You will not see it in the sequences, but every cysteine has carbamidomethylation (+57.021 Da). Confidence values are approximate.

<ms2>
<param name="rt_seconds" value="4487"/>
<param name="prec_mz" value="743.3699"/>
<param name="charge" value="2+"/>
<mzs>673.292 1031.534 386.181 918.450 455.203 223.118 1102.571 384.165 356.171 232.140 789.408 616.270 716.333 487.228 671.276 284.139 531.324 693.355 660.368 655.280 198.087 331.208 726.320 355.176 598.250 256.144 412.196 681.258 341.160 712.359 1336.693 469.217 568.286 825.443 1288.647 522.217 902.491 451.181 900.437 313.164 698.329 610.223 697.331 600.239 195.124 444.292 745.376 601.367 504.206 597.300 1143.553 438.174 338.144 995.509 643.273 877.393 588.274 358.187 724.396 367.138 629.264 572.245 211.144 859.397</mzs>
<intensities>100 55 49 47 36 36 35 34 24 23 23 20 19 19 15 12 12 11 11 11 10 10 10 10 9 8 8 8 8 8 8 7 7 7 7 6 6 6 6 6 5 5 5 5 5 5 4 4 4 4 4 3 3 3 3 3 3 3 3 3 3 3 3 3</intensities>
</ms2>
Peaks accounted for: 232.140 y2 +GR | 331.208 y3 +V | 444.292 y4 +L | 531.324 y5 +S | 660.368 y6 +E | 789.408 y7 +E | 918.450 y8 +E | 1031.534 y9 +L | 1102.571 y10 +A | 1288.647 y11 +W | 693.355 y12++ +P | 198.087 b2 +(carb)-GP | 384.165 b3 +W | 455.203 b4 +A | 568.286 b5 +L | 697.331 b6 +E | 900.437 y8-H2O | 356.171 a3 | 256.144 int(PW-CO) | 284.139 int(PW) | 355.176 int(PWA) | 597.300 int(PWALE)
Candidates, best first:
  (carb)-GPWALEEESLVGR [0.99]
Modified residues: carbamylation on the N-terminus
Chemical formula: C65H100N18O22
Monoisotopic mass: 1484.7260 Da
Protein: Ladinin-1 (LAD1, O00515)
Position in protein: 152-164
Organism: Homo sapiens
Observed mass: 1484.725 Da
Order not fixed by the main ion series: G12-R13

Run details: The sample analysed here came from Homo sapiens. Sample details: strain: BT-474; material: cultured breast cancer cells; extract: full proteome, hydrophilic strong anion exchange fractionation; fraction: 19. The peptides result from digestion with trypsin. Peptides were fragmented with HCD.